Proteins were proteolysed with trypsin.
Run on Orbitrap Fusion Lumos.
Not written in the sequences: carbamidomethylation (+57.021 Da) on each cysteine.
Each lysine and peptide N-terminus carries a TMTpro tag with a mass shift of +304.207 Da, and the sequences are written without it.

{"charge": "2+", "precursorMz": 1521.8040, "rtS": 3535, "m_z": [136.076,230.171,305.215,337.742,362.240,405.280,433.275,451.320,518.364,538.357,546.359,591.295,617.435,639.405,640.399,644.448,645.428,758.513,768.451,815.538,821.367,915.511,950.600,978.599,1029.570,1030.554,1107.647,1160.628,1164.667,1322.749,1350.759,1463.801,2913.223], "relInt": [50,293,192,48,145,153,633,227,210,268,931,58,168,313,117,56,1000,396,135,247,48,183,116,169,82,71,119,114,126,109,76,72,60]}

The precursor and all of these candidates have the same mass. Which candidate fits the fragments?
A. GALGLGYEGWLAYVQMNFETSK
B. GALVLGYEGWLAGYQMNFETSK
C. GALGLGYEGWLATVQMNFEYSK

Pick B, GALVLGYEGWLAGYQMNFETSK. Ion matches (b and y): 9 for A, 16 for B and 5 for C.

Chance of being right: 0.99
Marked peaks:
m/z 136.076: immonium Y
m/z 305.215: whole tag
m/z 362.240: b(1)
m/z 405.280: a(2)
m/z 433.275: b(2)
m/z 451.320: y(1)
m/z 518.364: a(3)
m/z 538.357: y(2)
m/z 546.359: b(3)
m/z 617.435: a(4)
m/z 639.405: y(3)
m/z 645.428: b(4)
m/z 758.513: b(5)
m/z 768.451: y(4)
m/z 815.538: b(6)
m/z 915.511: y(5)
m/z 978.599: b(7)
m/z 1029.570: y(6)
m/z 1107.647: b(8)
m/z 1164.667: b(9)
m/z 1322.749: a(10)
m/z 1350.759: b(10)